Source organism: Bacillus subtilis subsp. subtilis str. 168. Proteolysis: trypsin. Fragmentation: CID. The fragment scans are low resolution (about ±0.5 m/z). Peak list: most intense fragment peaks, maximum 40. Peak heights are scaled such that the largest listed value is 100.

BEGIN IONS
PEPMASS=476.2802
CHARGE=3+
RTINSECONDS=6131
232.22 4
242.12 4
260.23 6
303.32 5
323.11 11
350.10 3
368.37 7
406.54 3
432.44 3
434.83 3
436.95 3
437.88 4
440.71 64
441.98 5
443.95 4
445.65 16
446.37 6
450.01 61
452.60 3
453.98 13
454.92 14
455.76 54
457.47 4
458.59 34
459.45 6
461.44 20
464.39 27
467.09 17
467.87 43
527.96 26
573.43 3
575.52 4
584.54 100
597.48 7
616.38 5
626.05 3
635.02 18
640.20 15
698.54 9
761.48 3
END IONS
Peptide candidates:
1. (+57.02)-TTLTAAITTVLHK (confidence 0.80)
Assignments:
  232.22 a2
  242.12 b2-H2O
  260.23 b2
  406.54 y7++
  441.98 y8++
  527.96 y10++
  584.54 y11++
  597.48 y5
  616.38 b6
  635.02 y12++
  698.54 y6